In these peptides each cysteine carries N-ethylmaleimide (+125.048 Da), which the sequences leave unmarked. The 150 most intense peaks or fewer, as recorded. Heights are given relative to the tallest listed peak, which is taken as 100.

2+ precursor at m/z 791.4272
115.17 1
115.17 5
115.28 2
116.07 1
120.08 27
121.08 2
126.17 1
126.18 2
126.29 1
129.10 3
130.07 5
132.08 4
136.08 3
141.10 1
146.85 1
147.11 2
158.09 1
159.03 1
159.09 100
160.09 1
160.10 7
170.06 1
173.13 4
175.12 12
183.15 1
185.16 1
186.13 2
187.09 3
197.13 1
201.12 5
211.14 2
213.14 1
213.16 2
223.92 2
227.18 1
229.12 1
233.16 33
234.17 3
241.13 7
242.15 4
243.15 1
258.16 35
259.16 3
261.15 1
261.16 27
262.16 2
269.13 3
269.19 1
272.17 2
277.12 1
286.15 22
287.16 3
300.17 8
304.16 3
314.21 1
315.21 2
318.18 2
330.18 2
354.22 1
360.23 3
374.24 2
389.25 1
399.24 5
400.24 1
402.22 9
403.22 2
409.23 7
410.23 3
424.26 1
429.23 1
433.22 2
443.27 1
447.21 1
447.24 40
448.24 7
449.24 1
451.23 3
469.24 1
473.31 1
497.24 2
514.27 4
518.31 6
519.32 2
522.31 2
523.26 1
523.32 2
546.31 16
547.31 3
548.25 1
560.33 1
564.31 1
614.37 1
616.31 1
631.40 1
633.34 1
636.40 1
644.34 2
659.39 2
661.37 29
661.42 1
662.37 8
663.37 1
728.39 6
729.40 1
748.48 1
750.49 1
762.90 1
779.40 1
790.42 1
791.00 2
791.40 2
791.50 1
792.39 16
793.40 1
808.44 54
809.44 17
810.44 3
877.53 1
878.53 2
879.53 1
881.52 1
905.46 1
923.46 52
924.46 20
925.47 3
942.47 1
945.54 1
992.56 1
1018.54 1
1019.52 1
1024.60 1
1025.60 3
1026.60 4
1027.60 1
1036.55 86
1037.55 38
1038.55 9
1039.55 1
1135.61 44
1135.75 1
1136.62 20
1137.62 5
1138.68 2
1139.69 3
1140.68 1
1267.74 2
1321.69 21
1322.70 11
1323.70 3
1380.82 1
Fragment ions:
159.09  W immonium
1036.55  y8
808.44  y6
923.46  y7
1135.61  y9
447.24  b3
1037.55  y8 M+1
258.16  int. WV-28
233.16  a2
661.37  y5
261.16  b2
120.08  F immonium
286.15  int. WV
1321.69  y10
1136.62  y9 M+1
924.46  y7 M+1
809.44  y6 M+1
546.31  b4
175.12  y1
1322.70  y10 M+1
1038.55  y8 M+2
662.37  y5 M+1
300.17  int. LW
160.10  W immonium M+1
448.24  b3 M+1
518.31  a4
399.24  int. LWV
1137.62  y9 M+2
201.12  int. ID-28
514.27  int. WVID
925.47  y7 M+2
234.17  a2 M+1
259.16  int. WV-28 M+1
304.16  y2
451.23  y3
547.31  b4 M+1
810.44  y6 M+2
1323.70  y10 M+2
287.16  int. WV M+1
262.16  b2 M+1
433.22  y3-18
213.16  int. VI
644.34  y5-17
121.08  F immonium M+1
272.17  int. LW-28
659.39  b5
519.32  a4 M+1
211.14  int. PL
277.12  int. FE
1039.55  y8 M+3
564.31  y4
185.16  int. VI-28
631.40  a5
183.15  int. PL-28
400.24  int. LWV M+1
663.37  y5 M+2
158.09  y1-17
229.12  int. ID
1018.54  b8
429.23  b3-18
1019.52  y8-17
449.24  b3 M+2
905.46  y7-18
Ranked matches: {"FLWVIDFPLFER": "almost certain, 99%"}
Monoisotopic mass: 1580.8391 Da
Mass error: +0.4 ppm
Share of listed intensity explained: 82%
Cleavages seen: 10 of 11
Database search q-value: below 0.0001
Protein: Aspartyl-tRNA synthetase, mitochondrial, isoform D (AspRS-m, M9PDL2)
Location: 884-895
Organism: Drosophila melanogaster

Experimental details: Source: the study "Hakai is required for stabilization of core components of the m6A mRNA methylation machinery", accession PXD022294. The sample was taken from Drosophila melanogaster. Sample conditions: strain: S2R+; material: cells; genotype: control knockdown (lacZ dsRNA). Proteolytic enzyme: trypsin. Mass spectrometer Q Exactive Plus, fragmentation HCD.